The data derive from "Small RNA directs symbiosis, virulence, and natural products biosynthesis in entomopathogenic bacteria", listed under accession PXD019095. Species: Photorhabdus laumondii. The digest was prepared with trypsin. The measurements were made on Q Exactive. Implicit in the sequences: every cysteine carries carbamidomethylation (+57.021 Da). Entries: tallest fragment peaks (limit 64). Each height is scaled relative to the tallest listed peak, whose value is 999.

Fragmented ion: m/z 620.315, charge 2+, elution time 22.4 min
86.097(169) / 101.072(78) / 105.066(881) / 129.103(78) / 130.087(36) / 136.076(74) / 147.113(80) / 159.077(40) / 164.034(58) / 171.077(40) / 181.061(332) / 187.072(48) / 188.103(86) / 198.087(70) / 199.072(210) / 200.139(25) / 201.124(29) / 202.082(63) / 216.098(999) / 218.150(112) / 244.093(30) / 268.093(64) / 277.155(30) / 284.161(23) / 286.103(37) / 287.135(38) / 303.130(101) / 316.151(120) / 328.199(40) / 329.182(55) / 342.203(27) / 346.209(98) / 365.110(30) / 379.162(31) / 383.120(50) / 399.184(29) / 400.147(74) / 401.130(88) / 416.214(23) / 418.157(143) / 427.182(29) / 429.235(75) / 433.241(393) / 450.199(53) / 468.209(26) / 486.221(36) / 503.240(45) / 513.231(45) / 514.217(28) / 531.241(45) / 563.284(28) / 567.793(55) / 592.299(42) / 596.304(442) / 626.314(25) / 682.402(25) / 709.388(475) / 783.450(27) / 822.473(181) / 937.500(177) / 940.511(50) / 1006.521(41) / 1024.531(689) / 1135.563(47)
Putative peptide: SQSDILYSQAK 99%
Calculated mass: 1238.6143 Da; Share of listed intensity explained: 75%; Bonds covered: 9 of 10; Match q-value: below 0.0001; Protein's organism: Photorhabdus laumondii; Observed mass: 1238.615 Da; Residues whose order the peaks leave open: S1-Q2
Marked peaks: 147.113 (y1+); 218.150 (y2+); 346.209 (y3+); 433.241 (y4+); 596.304 (y5+); 709.388 (y6+); 822.473 (y7+); 937.500 (y8+); 1024.531 (y9+); 216.098 (b2+); 303.130 (b3+); 418.157 (b4+); 531.241 (b5+); 129.103 (y1-H2O+); 130.087 (y1-NH3+); 200.139 (y2-H2O+); 201.124 (y2-NH3+); 328.199 (y3-H2O+); 329.182 (y3-NH3+); 416.214 (y4-NH3+); 1006.521 (y9-H2O+); 1135.563 (y10-NH3+); 567.793 (y10-H2O++); 198.087 (b2-H2O+); 199.072 (b2-NH3+); 286.103 (b3-NH3+); 400.147 (b4-H2O+); 401.130 (b4-NH3+); 513.231 (b5-H2O+); 514.217 (b5-NH3+); 626.314 (b6-H2O+); 188.103 (a2+); 503.240 (a5+); 277.155 (LY internal); 287.135 (SQA internal); 316.151 (SDI internal); 342.203 (DIL internal); 379.162 (YSQ internal); 429.235 (SDIL internal); 450.199 (YSQA internal); 86.097 (immonium L/I); 101.072 (immonium Q); 136.076 (immonium Y)